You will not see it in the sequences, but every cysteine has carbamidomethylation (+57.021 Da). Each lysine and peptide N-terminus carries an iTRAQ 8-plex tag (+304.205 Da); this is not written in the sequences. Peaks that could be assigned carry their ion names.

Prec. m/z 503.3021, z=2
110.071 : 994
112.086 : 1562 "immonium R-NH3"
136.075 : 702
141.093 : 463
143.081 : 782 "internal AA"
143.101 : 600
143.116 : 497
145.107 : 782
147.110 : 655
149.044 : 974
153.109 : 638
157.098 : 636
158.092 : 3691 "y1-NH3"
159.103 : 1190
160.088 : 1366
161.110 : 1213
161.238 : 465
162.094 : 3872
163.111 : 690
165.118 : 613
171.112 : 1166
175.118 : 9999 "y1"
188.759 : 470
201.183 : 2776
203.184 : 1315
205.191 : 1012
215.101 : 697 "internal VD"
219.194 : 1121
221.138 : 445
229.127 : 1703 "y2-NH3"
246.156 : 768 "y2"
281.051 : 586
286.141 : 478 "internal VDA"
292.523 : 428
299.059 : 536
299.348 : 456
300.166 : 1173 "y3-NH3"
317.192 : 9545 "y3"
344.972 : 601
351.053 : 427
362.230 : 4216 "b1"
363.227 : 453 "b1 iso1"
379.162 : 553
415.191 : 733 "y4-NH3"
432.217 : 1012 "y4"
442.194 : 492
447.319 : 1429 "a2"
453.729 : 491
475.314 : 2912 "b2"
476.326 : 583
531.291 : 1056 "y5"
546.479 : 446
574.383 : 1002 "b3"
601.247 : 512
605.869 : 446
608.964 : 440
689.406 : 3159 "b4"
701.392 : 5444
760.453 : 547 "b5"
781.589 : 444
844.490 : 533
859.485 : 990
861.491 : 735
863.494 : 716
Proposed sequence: GIVDAAR
Confidence: near certain
Close rivals: n/a
Mods: only the fixed ones
Calculated monoisotopic mass: 1004.5921 Da

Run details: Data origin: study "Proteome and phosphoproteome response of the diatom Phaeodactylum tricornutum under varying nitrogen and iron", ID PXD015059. Sampled organism(s): Phaeodactylum tricornutum. The sample: material: cells; fraction: fraction 2. Recorded on LTQ Orbitrap Velos.